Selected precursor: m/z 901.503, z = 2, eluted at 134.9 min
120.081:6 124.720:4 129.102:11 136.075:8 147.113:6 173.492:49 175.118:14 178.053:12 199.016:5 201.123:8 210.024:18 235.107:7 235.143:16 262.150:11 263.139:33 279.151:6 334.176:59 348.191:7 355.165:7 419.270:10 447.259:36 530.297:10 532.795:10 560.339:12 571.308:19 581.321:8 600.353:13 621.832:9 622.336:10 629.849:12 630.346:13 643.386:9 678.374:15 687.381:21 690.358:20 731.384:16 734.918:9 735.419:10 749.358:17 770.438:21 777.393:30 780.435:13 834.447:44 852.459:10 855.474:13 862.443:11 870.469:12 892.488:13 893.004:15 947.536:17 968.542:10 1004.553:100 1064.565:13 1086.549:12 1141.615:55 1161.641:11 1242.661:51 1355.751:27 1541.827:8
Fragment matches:
175.118,y(1) +R
262.150,y(2) +S
600.353,y(6)
687.381,y(7) +S
834.447,y(8) +F
947.536,y(9) +I
1004.553,y(10) +G
1141.615,y(11) +H
571.308,y(11)++
1242.661,y(12) +T
621.832,y(12)++
1355.751,y(13) +L
678.374,y(13)++
734.918,y(14)++ +I
770.438,y(15)++ +A
263.139,b(2) +VY
334.176,b(3) +A
447.259,b(4) +I
560.339,b(5) +L
855.474,b(8) +THG
968.542,b(9) +I
630.346,b(12)++ +FSG
643.386,b(6)-H2O
780.435,b(7)-H2O
235.143,a(2)
892.488,prec-H2O++
893.004,prec-NH3++
201.123,internal IS
235.107,internal YA
348.191,internal YAI
120.081,immonium F
136.075,immonium Y
622.336,y(12)++ isotope
735.419,y(14)++ isotope
Peptide: VYAILTHGIFSGPAISR (prob. 0.99)
Matched intensity: 69%; Backbone bonds with an ion: 13 of 16; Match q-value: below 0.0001; Measured neutral mass: 1800.991 Da

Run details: Organism of origin: Mus musculus. Cleavage enzyme: trypsin. The fragmentation method was HCD, and the measurements were made on Orbitrap Fusion Lumos.